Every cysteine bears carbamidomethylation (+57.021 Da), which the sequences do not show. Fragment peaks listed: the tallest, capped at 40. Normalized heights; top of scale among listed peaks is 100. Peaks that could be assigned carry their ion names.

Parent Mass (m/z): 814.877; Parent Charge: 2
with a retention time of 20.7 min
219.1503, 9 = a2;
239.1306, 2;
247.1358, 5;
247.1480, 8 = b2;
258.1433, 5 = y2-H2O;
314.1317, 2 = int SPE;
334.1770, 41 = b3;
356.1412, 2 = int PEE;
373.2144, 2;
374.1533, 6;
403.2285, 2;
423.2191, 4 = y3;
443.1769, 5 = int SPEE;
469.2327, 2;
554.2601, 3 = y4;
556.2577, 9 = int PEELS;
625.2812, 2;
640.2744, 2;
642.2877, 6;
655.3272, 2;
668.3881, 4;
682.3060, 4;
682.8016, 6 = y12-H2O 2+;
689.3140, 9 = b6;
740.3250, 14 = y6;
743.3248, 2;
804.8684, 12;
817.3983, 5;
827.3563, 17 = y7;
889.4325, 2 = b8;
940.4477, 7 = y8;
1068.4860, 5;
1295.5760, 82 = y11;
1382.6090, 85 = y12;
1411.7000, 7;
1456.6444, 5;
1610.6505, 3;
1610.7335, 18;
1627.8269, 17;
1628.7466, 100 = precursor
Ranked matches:
* FVSPEELSGEMFEK (prob. 0.99)
PTMs: none
Monoisotopic mass: 1627.7440 Da
Explained intensity: 78%
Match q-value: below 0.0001
Source protein: Phosphoesterase (Amuc_2046, B2UP85)
Observed mass: 1627.739 Da
Order not fixed by the main ion series: F1-V2, P4-E6, G9-E10, F12-K14

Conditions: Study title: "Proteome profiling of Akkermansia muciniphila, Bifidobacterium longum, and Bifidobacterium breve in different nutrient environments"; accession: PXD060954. The sample was sourced from Akkermansia muciniphila ATCC BAA-835. Experimental condition: strain: ATCC BAA-835; treatment: monoculture; medium: BHI base medium; material: cell pellet; time: 24 h. Proteolysis: trypsin. For these measurements the instrument was timsTOF Pro.